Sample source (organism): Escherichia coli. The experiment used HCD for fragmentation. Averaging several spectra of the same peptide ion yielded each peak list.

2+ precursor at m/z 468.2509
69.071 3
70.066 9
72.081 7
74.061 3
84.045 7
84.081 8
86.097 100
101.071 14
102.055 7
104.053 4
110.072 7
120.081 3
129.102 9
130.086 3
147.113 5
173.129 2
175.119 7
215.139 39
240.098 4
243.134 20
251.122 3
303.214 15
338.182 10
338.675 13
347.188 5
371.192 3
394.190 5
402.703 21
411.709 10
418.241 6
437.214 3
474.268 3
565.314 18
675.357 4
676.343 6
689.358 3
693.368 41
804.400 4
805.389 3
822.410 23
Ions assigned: 147.113 -> y1 +K | 303.214 -> y2 +R | 418.241 -> y3 +D | 565.314 -> y4 +F | 693.368 -> y5 +Q | 347.188 -> y5²⁺ | 822.410 -> y6 +E | 411.709 -> y6²⁺ | 243.134 -> b2 +IE | 371.192 -> b3 +Q | 129.102 -> y1-H2O | 130.086 -> y1-NH3 | 675.357 -> y5-H2O | 676.343 -> y5-NH3 | 338.182 -> y5-H2O²⁺ | 338.675 -> y5-NH3²⁺ | 804.400 -> y6-H2O | 805.389 -> y6-NH3 | 402.703 -> y6-H2O²⁺ | 215.139 -> a2 | 84.045 -> immonium E-H2O | 84.081 -> immonium K-NH3 | 86.097 -> immonium L/I | 101.071 -> immonium Q | 102.055 -> immonium E | 120.081 -> immonium F
Peptide candidates:
1. IEQFDRK 0.99
Formula: C41H66N12O13 | Calculated mass: 934.4872 Da | Share of listed intensity explained: 86% | Cleavages seen: 6 of 6 | Protein: Phosphoribosylaminoimidazole-succinocarboxamide synthase (purC, P0A7D7) | Protein positions: 40-46 | Taxon: Escherichia coli